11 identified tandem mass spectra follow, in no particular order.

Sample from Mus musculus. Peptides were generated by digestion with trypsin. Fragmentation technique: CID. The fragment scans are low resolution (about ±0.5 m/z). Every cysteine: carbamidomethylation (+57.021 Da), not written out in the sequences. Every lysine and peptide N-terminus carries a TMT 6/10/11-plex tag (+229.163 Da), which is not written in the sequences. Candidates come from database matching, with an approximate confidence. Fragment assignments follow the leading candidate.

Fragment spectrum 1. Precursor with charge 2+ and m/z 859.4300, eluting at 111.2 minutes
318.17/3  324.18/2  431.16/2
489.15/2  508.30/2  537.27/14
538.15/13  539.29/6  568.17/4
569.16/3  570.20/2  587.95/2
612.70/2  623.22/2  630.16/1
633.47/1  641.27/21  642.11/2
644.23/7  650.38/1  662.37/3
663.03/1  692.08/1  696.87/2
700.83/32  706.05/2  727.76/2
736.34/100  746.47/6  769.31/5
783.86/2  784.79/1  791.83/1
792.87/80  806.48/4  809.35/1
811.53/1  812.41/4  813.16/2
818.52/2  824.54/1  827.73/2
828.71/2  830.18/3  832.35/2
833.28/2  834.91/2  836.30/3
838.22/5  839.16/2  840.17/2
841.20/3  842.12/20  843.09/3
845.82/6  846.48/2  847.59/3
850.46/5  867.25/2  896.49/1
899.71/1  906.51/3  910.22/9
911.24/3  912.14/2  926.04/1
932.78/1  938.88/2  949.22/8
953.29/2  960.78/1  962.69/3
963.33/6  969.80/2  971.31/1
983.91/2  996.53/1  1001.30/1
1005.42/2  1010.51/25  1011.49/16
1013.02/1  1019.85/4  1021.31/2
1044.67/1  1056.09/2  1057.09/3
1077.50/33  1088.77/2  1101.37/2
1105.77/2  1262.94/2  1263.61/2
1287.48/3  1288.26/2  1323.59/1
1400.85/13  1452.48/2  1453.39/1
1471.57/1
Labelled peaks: 318.17 y3 +ALD; 641.27 y6 +PLL; 769.31 y7 +Q; 949.22 b6; 1077.50 b7 +Q; 1287.48 b9 +PL; 1400.85 b10 +L; 850.46 parent-H2O^2; 642.11 y6 isotope
Likeliest peptide: SEEENMQPLLALD (prob. 0.90)

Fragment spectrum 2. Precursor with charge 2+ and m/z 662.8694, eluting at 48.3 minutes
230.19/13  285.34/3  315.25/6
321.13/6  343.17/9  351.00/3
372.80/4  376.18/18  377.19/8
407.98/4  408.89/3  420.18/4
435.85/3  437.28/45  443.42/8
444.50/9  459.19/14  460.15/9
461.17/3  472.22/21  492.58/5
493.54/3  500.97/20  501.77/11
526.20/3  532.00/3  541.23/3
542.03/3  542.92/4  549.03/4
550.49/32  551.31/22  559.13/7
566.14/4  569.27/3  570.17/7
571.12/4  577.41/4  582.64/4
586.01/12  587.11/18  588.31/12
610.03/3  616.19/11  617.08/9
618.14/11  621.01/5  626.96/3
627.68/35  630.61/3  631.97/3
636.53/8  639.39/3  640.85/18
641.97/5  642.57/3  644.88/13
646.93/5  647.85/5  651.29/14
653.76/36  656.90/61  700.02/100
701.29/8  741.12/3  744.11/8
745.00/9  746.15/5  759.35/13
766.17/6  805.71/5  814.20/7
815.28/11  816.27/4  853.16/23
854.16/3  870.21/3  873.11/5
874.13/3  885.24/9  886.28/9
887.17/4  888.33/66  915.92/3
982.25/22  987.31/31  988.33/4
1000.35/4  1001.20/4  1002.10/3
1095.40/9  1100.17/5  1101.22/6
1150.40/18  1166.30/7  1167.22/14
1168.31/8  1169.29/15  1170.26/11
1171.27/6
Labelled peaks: 437.28 y3 +VYR; 566.14 y4 +E; 766.17 y6 +TV; 853.16 y7 +S; 982.25 y8 +E; 343.17 b1 +L; 472.22 b2 +E; 559.13 b3 +S; 759.35 b5 +TV; 888.33 b6 +E; 987.31 b7 +V; 1150.40 b8 +Y; 541.23 b3-H2O; 870.21 b6-H2O; 653.76 parent-H2O^2; 854.16 y7 isotope; 988.33 b7 isotope
Likeliest peptide: LESTVEVYR (prob. 0.99)

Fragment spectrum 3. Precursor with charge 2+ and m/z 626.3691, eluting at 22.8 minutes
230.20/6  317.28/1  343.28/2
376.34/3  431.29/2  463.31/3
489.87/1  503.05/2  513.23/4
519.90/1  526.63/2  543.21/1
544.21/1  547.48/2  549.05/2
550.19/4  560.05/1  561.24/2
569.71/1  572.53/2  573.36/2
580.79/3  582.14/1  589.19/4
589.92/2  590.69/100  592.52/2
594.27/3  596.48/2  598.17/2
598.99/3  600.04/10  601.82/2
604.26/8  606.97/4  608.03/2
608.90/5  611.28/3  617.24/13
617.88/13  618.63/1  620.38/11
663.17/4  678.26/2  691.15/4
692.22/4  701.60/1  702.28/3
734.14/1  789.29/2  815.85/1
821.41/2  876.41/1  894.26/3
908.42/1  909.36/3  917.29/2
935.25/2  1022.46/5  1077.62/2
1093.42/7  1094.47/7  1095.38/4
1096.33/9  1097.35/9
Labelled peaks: 376.34 y1 +K; 463.31 y2 +S; 550.19 y3 +S; 663.17 y4 +I; 821.41 y6 +SA; 589.19 b4; 702.28 b5 +I; 789.29 b6 +S; 617.24 parent-H2O^2
Likeliest peptide: SNSAISSK (prob. 0.90)

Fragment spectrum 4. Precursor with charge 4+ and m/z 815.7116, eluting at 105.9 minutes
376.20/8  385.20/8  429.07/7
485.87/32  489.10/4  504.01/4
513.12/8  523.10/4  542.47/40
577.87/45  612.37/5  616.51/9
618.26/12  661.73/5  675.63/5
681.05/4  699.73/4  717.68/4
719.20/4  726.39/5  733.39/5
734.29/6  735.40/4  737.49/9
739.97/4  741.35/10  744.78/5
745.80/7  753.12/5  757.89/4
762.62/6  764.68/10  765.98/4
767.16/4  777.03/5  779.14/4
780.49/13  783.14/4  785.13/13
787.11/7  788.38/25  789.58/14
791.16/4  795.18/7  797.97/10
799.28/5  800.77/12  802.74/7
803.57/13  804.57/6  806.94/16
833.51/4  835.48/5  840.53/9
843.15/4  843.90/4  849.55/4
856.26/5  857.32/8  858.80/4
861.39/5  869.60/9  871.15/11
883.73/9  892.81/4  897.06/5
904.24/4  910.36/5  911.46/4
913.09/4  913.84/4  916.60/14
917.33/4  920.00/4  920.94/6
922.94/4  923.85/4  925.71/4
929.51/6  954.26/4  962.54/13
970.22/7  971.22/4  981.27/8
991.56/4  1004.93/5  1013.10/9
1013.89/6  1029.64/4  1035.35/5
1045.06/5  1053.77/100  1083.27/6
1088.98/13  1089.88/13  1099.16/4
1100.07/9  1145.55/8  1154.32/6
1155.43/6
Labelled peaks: 385.20 y3 +PLR; 612.37 y5 +VQ; 741.35 y6 +E; 840.53 y7 +V; 618.26 y11^2; 1053.77 y19^2; 1088.98 y20^2 +A; 1145.55 y21^2 +I; 616.51 b4; 485.87 b7^2 +QLL; 542.47 b8^2 +I; 577.87 b9^2 +A; 1013.10 b17^2
Likeliest peptide: SLADQLLIAPANSPLQYPLQGVEVQPLR (prob. 0.99)

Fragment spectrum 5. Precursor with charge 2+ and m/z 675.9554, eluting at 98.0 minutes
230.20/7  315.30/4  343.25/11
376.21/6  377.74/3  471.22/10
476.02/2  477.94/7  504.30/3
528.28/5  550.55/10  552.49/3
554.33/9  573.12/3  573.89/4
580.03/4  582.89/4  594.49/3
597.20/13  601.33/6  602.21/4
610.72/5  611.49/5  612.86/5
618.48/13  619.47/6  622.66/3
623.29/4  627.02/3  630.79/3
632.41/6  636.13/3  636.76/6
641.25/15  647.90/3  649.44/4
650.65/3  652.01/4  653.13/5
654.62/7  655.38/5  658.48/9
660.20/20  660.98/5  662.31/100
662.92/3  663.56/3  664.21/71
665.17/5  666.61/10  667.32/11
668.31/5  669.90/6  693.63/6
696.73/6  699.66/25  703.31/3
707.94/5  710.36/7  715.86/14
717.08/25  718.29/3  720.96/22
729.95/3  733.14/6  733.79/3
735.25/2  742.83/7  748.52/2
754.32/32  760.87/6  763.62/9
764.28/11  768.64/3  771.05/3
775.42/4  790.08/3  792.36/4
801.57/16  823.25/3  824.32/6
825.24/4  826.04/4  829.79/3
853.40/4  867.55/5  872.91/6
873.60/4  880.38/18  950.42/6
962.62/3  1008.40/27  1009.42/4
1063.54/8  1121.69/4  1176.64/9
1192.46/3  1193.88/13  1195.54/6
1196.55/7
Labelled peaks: 597.20 y5; 710.36 y6 +I; 880.38 y8 +GL; 1008.40 y9 +Q; 343.25 b1 +I; 471.22 b2 +Q; 528.28 b3 +G; 641.25 b4 +L; 754.32 b5 +I; 950.42 b7 +PV; 1063.54 b8 +L; 1176.64 b9 +L; 623.29 b4-H2O; 666.61 parent-H2O^2; 1009.42 y9 isotope
Likeliest peptide: IQGLIPVLLR (prob. 0.99)

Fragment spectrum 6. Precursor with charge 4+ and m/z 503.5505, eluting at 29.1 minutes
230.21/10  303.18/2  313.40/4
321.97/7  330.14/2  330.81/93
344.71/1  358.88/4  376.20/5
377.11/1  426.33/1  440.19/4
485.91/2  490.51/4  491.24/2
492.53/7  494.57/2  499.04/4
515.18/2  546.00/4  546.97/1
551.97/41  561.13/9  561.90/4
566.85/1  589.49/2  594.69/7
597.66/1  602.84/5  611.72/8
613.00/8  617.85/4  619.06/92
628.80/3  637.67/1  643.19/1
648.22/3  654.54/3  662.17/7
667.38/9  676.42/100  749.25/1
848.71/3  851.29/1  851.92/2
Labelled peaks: 376.20 y1 +K; 330.81 y3^2 +QR; 551.97 y9^3; 358.88 b2^2 +EK; 561.13 b5^2 +YEI; 611.72 b6^2 +T; 676.42 b7^2 +E; 667.38 b7-H2O^2; 377.11 y1 isotope
Likeliest peptide: EKYEITEQRK (prob. 0.98)

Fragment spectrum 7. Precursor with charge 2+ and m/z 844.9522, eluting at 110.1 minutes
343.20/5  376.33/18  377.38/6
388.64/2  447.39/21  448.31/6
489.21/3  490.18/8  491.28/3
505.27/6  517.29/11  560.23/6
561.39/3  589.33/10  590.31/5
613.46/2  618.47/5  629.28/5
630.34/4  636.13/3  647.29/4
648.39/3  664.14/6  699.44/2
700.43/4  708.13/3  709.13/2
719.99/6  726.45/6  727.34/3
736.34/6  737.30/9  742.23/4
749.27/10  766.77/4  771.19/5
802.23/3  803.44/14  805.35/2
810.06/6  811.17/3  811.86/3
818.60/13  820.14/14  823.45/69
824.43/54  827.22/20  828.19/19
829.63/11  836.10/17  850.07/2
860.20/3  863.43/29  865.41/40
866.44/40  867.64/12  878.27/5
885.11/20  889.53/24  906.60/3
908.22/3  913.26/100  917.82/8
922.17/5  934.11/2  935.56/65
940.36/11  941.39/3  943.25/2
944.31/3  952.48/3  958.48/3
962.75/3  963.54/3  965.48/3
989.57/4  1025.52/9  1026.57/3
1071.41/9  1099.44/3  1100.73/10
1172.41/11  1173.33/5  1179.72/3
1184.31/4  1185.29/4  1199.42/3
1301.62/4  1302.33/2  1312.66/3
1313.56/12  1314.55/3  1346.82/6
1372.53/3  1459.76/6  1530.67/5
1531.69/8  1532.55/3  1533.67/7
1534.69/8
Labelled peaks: 376.33 y1 +K; 505.27 y2 +E; 618.47 y3 +L; 749.27 y4 +M; 878.27 y5 +E; 1025.52 y6 +F; 1172.41 y7 +F; 1301.62 y8 +E; 1372.53 y9 +A; 517.29 b3 +SAE; 664.14 b4 +F; 940.36 b6 +FE; 1071.41 b7 +M; 1313.56 b9 +LE; 489.21 a3; 836.10 parent-H2O^2; 377.38 y1 isotope; 941.39 b6 isotope; 1026.57 y6 isotope; 1173.33 y7 isotope; 1314.55 b9 isotope
Likeliest peptide: SAEFFEMLEK (prob. 0.90)

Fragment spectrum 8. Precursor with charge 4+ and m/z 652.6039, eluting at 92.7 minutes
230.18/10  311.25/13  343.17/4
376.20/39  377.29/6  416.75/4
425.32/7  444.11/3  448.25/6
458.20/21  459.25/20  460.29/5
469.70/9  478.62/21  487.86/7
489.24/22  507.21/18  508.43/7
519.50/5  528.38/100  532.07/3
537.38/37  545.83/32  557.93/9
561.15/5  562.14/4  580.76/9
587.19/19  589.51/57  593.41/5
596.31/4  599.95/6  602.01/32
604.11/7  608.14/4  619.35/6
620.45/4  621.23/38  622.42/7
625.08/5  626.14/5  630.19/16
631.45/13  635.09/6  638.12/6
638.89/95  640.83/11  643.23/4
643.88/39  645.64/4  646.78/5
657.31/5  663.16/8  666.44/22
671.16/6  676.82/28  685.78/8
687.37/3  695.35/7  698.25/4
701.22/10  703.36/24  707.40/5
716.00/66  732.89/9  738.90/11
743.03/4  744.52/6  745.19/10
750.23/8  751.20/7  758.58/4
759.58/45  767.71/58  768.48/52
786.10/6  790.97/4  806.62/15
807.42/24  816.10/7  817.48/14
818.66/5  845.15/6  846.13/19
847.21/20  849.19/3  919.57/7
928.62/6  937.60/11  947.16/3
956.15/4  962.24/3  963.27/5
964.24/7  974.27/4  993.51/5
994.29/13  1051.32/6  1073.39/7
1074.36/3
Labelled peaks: 376.20 y1 +K; 507.21 y2 +M; 621.23 y3 +N; 311.25 y3^2; 545.83 y7^2; 589.51 y8^2 +S; 638.89 y9^2 +V; 703.36 y10^2 +E; 767.71 y11^2 +E; 817.48 y12^2 +V; 537.38 b8^2; 602.01 b9^2 +E; 666.44 b10^2 +E; 716.00 b11^2 +V; 759.58 b12^2 +S; 937.60 b15^2 +LQD; 994.29 b16^2 +I; 489.24 y2-H2O or y6^2; 377.29 y1 isotope; 622.42 y3 isotope
Likeliest peptide: VTQLDSTVEEVSLQDINMK (prob. 0.99)

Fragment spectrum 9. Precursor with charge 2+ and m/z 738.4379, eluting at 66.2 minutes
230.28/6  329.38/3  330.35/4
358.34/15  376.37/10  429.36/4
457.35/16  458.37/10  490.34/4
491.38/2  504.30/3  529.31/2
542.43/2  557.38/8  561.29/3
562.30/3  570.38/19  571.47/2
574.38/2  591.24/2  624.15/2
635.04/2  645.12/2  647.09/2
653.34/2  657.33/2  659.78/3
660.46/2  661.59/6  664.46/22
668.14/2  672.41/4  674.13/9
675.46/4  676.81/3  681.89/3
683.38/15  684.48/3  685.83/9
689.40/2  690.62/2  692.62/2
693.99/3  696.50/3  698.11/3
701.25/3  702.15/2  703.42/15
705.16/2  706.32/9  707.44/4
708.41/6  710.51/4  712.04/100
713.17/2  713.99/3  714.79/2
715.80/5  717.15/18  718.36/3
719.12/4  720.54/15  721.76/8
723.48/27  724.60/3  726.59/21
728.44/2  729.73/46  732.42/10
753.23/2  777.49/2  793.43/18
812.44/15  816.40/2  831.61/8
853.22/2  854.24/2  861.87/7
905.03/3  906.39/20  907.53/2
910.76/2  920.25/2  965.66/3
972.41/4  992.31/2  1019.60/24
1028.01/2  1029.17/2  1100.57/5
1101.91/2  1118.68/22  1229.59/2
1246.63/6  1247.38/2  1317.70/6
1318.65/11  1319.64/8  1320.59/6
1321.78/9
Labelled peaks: 376.37 y1 +K; 504.30 y2 +Q; 664.46 y3 +C; 793.43 y4 +E; 906.39 y5 +L; 1019.60 y6 +L; 1118.68 y7 +V; 358.34 b1 +Q; 457.35 b2 +V; 570.38 b3 +L; 683.38 b4 +L; 812.44 b5 +E; 330.35 a1; 429.36 a2; 729.73 parent-H2O^2; 571.47 b3 isotope; 684.48 b4 isotope; 907.53 y5 isotope
Likeliest peptide: QVLLECQK (prob. 0.99)

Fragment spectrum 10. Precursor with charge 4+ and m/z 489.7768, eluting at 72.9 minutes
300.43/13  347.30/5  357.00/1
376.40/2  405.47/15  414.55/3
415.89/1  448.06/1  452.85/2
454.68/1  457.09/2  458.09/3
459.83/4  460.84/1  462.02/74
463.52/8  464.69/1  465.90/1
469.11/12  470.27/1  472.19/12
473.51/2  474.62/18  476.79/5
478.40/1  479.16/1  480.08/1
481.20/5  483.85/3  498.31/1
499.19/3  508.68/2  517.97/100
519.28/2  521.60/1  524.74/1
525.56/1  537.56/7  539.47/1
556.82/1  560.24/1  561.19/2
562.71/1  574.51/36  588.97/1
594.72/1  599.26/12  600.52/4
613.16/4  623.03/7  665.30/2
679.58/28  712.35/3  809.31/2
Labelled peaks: 347.30 y3 +ATR; 599.26 y5 +HD; 300.43 y5^2; 712.35 y6 +L; 809.31 y7 +P; 405.47 y7^2; 519.28 y9^2 +DI; 517.97 b7^2; 574.51 b8^2 +I; 623.03 b9^2 +P; 679.58 b10^2 +L; 462.02 y8^2 or y4
Likeliest peptide: RGLYLSDIPLHDATR (prob. 0.99)

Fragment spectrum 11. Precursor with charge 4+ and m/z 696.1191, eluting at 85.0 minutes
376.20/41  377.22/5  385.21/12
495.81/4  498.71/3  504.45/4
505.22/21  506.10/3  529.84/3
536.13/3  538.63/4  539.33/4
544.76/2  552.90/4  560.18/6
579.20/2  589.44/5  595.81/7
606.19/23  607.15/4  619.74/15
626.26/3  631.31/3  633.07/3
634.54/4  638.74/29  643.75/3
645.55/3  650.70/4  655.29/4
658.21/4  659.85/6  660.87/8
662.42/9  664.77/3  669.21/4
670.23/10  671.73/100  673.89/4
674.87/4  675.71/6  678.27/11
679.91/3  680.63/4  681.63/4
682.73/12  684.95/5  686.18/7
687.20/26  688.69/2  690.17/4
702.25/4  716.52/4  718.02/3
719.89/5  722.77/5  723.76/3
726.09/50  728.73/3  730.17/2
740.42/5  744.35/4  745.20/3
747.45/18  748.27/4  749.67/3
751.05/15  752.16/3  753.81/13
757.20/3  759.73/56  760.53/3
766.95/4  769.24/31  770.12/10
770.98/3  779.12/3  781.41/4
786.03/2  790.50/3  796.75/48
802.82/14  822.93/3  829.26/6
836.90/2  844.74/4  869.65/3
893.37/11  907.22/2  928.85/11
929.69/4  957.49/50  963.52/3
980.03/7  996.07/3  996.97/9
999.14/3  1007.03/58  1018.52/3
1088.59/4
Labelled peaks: 376.20 y1 +K; 505.22 y2 +E; 606.19 y3 +T; 769.24 y4 +Y; 385.21 y4^2; 579.20 b3 +VIH; 747.45 b11^2; 893.37 b13^2 +YE; 928.85 b14^2 +A; 957.49 b15^2 +G; 1007.03 b16^2 +V; 377.22 y1 isotope; 506.10 y2 isotope; 607.15 y3 isotope; 770.12 y4 isotope
Likeliest peptide: VIHIINAEMENYEAGVYTEK (prob. 0.99)